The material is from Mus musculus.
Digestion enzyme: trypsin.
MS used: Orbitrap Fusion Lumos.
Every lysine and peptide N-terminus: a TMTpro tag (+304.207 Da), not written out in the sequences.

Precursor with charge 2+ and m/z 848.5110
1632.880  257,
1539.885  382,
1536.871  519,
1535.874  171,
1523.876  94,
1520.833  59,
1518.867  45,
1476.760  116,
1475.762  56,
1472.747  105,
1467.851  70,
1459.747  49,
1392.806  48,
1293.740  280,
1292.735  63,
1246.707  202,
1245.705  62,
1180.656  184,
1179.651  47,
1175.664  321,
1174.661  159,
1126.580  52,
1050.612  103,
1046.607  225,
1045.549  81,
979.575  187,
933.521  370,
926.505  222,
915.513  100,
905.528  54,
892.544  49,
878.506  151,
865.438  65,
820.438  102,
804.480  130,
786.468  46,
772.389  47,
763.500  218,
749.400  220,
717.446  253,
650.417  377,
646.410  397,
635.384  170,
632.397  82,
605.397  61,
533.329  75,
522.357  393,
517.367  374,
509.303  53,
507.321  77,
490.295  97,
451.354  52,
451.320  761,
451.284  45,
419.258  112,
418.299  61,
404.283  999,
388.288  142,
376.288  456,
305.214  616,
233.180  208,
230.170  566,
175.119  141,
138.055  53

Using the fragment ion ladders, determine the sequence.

The precursor's neutral mass is 1695.007 Da, given m/z 848.5110 and charge 2+.

y ladder from the C-terminus, baseline water + proton = 19.018:
y1 451.320: +432.302 = K(+304.21)
y2 522.357: +71.037 = A
y3 650.417: +128.060 = Q
y4 763.500: +113.083 = L/I
y5 892.544: +129.044 = E
y6 979.575: +87.031 = S
y7 1050.612: +71.037 = A
y8 1179.651: +129.039 = E
y9 1292.735: +113.084 = L/I
Between the last y ion and the whole peptide (MH+): 403.28 = V with the terminal +304.21

b fragments, read from the N-terminus, starting with one proton (1.007):
b1 404.283: +403.276 = V with the terminal +304.21
b2 517.367: +113.084 = L/I
b3 646.410: +129.043 = E
b4 717.446: +71.036 = A
b5 804.480: +87.034 = S
b6 933.521: +129.041 = E
b7 1046.607: +113.086 = L/I
b8 1174.661: +128.054 = Q
b9 1245.705: +71.044 = A
Taking water and the last b ion from MH+ leaves 432.30 = K(+304.21)

Peptide match VIEASEIQAK; calc. mass 1695.006 Da. The masses do not tell L from I, so that choice is not read from the ladders.

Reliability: 0.99
Annotated peaks:
m/z 305.214: whole tag
m/z 376.288: a1
m/z 404.283: b1
m/z 451.320: y1
m/z 490.295: y6(2+)
m/z 517.367: b2
m/z 522.357: y2
m/z 646.410: b3
m/z 650.417: y3
m/z 717.446: b4
m/z 763.500: y4
m/z 786.468: b5-18
m/z 804.480: b5
m/z 892.544: y5
m/z 905.528: a6
m/z 915.513: b6-18
m/z 933.521: b6
m/z 979.575: y6
m/z 1046.607: b7
m/z 1050.612: y7
m/z 1174.661: b8
m/z 1179.651: y8
m/z 1245.705: b9
m/z 1292.735: y9